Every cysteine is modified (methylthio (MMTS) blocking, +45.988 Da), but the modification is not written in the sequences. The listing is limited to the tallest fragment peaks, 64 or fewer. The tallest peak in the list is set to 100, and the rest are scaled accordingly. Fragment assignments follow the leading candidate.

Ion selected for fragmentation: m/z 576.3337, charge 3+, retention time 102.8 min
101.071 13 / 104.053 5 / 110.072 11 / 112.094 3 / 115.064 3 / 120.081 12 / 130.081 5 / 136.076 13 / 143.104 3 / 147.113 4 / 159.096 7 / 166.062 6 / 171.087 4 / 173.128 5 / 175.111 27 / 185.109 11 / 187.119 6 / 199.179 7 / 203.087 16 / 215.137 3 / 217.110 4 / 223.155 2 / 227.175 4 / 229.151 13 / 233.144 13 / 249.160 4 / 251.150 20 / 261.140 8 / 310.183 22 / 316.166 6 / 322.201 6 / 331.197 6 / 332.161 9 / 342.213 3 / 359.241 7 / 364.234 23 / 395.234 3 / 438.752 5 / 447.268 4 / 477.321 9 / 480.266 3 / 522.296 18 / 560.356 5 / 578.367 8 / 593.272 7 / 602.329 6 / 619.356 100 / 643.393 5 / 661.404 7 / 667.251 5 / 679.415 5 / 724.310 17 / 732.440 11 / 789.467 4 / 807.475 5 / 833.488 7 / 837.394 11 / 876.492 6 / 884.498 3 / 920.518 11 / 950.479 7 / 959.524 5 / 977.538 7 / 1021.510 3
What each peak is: 619.356 (y5); 364.234 (b3); 310.183 (y5++); 251.150 (b2); 101.071 (Imm-Q); 136.076 (Imm-Y); 732.440 (y6); 110.072 (Imm-H); 920.518 (y8); 477.321 (b4); 332.161 (PYA internal); 578.367 (b5); 199.179 (LI-CO internal); 977.538 (b9-H2O); 833.488 (y7); 661.404 (b6-H2O); 359.241 (y3); 602.329 (y5-NH3); 876.492 (b8-H2O); 560.356 (b5-H2O); 807.475 (b7); 679.415 (b6); 438.752 (b8-H2O++); 789.467 (b7-H2O); 227.175 (LI internal); 395.234 (b7-H2O++); 342.213 (y3-NH3); 223.155 (a2)
Leading candidate: IHLITTQSTLPYALR, 99%
PTMs: none; Elemental formula: C79H131N21O22; Precursor mass error: +0.9 ppm; Intensity explained: 55%; Bonds covered: 10 of 14; Order not fixed by the main ion series: I1-H2, P11-Y12, A13-R15
Probable second peptide in the scan: MALLMAEMSR [z=2] - 203.087 (b2); 593.272 (y5); 724.310 (y6); 837.394 (y7); 950.479 (y8)

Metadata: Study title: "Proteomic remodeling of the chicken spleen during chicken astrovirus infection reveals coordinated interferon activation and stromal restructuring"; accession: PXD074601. The sample material stems from Gallus gallus. The sample: strain: specific-pathogen-free White Leghorn; material: spleen; time: 4 days post-infection. Enzyme used for proteolysis: trypsin. Data were collected on Q Exactive.